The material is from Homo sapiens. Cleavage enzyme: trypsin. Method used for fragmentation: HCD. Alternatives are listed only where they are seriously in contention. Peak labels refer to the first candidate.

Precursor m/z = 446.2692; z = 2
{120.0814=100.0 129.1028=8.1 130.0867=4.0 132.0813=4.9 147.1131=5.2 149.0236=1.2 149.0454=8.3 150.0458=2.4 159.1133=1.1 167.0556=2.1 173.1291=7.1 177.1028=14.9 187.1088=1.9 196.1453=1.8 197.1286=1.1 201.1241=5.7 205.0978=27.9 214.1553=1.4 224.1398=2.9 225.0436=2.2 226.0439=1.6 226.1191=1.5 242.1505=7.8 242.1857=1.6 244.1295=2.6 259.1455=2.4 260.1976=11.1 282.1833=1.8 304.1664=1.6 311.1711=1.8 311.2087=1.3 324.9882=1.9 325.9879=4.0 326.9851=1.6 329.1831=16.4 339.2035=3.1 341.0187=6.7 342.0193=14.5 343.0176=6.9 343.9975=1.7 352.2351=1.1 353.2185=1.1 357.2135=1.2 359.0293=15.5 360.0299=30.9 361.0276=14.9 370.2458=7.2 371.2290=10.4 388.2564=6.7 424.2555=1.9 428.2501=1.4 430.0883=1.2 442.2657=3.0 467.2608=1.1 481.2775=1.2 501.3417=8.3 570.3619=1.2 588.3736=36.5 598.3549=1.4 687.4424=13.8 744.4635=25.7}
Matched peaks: 147.1131 is y1 +K; 260.1976 is y2 +L; 388.2564 is y3 +Q; 501.3417 is y4 +I; 588.3736 is y5 +S; 687.4424 is y6 +V; 744.4635 is y7 +G; 205.0978 is b2 +FG; 304.1664 is b3 +V; 129.1028 is y1-H2O; 130.0867 is y1-NH3; 242.1857 is y2-H2O; 370.2458 is y3-H2O; 371.2290 is y3-NH3; 570.3619 is y5-H2O; 177.1028 is a2; 159.1133 is internal VS-CO; 173.1291 is internal SI-CO; 187.1088 is internal VS; 201.1241 is internal SI; 214.1553 is internal IQ-CO; 226.1191 is internal GVS-H2O; 242.1505 is internal IQ; 244.1295 is internal GVS; 311.1711 is internal SIQ-H2O; 329.1831 is internal SIQ; 357.2135 is internal GVSI; 428.2501 is internal VSIQ; 442.2657 is internal SIQL; 120.0814 is F immonium
Peptide call: FGVSIQLK, 99%
Calculated monoisotopic mass: 890.5226 Da
Error: +1.4 ppm
Bond coverage: 7 of 7
Organism: Homo sapiens
Order not shown by the fragments: none